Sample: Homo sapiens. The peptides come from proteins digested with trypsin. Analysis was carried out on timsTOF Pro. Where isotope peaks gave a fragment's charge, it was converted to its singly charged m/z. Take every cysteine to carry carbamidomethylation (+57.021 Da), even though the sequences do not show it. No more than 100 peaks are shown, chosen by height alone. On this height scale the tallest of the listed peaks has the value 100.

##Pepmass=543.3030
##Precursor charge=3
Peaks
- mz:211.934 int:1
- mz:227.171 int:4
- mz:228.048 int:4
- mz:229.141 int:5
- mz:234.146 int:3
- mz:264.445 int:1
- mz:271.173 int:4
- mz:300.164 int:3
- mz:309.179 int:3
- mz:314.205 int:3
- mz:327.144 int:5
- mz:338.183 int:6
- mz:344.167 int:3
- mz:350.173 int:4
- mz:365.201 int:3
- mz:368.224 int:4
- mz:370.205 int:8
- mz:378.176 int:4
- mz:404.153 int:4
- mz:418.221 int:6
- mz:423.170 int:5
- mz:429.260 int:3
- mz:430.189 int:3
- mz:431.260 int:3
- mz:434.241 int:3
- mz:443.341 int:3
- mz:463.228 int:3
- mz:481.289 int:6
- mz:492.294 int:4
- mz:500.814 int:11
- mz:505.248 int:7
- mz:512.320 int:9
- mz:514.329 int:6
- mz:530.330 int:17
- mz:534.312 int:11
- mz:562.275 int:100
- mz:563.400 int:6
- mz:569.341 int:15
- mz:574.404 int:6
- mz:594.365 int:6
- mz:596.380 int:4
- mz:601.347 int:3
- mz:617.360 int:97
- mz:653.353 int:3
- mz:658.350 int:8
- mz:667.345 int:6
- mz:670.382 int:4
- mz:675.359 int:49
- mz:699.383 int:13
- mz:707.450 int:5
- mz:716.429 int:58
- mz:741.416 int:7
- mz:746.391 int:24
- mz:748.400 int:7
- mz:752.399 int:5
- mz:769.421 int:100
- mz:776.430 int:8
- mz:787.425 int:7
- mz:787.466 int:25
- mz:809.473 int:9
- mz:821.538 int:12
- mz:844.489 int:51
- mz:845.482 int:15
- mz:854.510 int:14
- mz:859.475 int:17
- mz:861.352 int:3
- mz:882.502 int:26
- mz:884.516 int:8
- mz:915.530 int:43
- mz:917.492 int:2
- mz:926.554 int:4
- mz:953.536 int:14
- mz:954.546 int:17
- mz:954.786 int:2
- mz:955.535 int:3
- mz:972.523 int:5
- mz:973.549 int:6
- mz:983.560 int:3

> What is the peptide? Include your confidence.
RLELGEALALGSGWR
Confidence: secure, 99%

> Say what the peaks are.
- 418.221: y3
- 505.248: y4
- 562.275: y5
- 675.359: y6
- 338.183: y6^2
- 746.391: y7
- 859.475: y8
- 512.320: b4
- 569.341: b5
- 769.421: b7
- 882.502: b8
- 953.536: b9
- 344.167: y2-NH3
- 752.399: b7-NH3
- 854.510: a8

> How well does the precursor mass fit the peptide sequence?
The calculated m/z equals 543.3020; accordingly, the error equals +1.8 ppm.

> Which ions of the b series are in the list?
b4, b5, b7, b8 and b9.